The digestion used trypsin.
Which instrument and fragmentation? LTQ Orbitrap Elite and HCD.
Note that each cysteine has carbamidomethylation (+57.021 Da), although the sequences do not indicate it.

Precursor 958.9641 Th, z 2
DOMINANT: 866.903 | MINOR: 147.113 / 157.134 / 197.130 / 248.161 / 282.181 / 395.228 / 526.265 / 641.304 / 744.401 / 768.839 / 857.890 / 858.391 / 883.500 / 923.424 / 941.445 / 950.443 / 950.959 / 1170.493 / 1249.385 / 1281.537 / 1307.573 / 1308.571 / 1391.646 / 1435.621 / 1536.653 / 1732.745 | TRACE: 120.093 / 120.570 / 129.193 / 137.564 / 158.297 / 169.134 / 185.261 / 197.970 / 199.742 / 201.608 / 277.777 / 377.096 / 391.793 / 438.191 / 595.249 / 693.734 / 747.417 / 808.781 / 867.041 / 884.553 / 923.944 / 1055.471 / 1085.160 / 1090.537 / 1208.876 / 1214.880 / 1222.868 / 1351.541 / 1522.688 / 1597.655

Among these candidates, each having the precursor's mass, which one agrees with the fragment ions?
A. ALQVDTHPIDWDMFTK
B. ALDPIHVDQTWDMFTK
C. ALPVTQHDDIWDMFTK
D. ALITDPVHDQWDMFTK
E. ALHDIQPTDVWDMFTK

Option C, ALPVTQHDDIWDMFTK. Matched b and y ions: 10 for A, 9 for B, 17 for C, 9 for D and 9 for E.

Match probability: 99%
Peak labels: 866.90 = y14^2, 1308.57 = y10+i, 1307.57 = y10, 1536.65 = y12, 768.84 = y12^2, 950.44 = precursor-NH3^2, 526.27 = y4, 1391.65 = b12, 157.13 = a2, 282.18 = b3, 858.39 = y14-NH3^2, 923.42 = y7-NH3, 248.16 = y2, 1435.62 = y11, 395.23 = y3, 1170.49 = y9, 641.30 = y5, 857.89 = y14-H2O^2, 147.11 = y1, 1522.69 = b13, 1090.54 = b10, 1055.47 = y8, 747.42 = b7